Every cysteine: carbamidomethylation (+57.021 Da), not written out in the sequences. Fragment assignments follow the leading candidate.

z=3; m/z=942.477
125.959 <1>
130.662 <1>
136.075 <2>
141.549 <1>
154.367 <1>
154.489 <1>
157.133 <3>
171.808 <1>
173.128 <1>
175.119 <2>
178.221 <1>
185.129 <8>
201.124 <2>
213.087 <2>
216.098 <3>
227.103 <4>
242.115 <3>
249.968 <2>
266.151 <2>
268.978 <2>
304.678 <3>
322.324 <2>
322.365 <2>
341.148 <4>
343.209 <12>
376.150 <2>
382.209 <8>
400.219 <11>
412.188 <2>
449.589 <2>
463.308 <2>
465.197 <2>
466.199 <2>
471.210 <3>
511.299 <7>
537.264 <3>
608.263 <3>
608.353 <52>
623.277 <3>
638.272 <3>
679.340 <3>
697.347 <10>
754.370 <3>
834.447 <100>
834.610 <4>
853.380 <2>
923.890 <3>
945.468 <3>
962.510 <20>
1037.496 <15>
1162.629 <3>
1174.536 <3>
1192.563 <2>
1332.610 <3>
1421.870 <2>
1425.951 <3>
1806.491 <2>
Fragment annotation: 175.119: y1, 343.209: y3, 511.299: y5, 608.353: y6, 304.678: y6++, 834.447: y8, 962.510: y9, 1162.629: y11, 185.129: b2, 400.219: b4, 697.347: b7, 754.370: b8, 1037.496: b11, 382.209: b4-H2O, 679.340: b7-H2O, 157.133: a2, 173.128: int(LS-CO), 201.124: int(LS), 213.087: int(PD), 216.098: int(SQ), 227.103: int(PE), 266.151: int(PPA), 341.148: int(PDQ)
Putative peptide: ALSQPEAGPGEPDQLTASLQPEPPAPAR selected as M+1 - probable, 90%
Formula: C122H194N34O43
Matched intensity: 79%
Backbone bonds with an ion: 12 of 27
From protein: E3 ubiquitin-protein ligase AMFR (AMFR, Q9UKV5)
Taxon: Homo sapiens

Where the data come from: Source species: Homo sapiens. For digestion, trypsin was used. Spectra were acquired by HCD fragmentation.